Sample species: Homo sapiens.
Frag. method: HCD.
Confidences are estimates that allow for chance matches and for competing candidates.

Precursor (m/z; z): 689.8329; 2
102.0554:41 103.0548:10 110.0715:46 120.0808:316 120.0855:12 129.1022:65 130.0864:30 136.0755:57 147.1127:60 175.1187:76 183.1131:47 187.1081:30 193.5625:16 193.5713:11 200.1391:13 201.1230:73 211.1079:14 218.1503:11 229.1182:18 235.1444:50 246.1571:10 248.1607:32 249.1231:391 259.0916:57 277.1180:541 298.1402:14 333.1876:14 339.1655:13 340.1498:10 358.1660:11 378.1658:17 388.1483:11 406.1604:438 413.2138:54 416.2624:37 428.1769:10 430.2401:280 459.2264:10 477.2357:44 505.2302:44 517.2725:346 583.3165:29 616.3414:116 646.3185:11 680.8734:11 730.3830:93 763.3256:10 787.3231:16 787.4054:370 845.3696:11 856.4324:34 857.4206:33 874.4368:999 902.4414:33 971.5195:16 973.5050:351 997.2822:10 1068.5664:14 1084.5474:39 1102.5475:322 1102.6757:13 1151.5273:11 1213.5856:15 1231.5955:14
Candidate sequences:
#1 FEEVSGNVSPGTR, 0.99
Share of listed intensity explained: 86%
Backbone bonds with an ion: 11 of 12
Observed mass: 1377.651 Da
Order not fixed by the main ion series: G11-T12
Ion assignments: 102.0554: immonium E, 120.0808: immonium F, 175.1187: y1, 187.1081: VS internal, 201.1230: EV-CO internal, 211.1079: EV-H2O internal, 229.1182: EV internal, 249.1231: a2, 259.0916: EE internal, 277.1180: b2, 333.1876: y3, 378.1658: a3, 388.1483: b3-H2O, 406.1604: b3, 413.2138: y4-NH3, 430.2401: y4, 477.2357: a4, 505.2302: b4, 517.2725: y5, 616.3414: y6, 730.3830: y7, 763.3256: b7, 787.4054: y8, 845.3696: b8-NH3, 856.4324: y9-H2O, 874.4368: y9, 973.5050: y10, 1102.5475: y11, 1213.5856: y12-H2O, 1231.5955: y12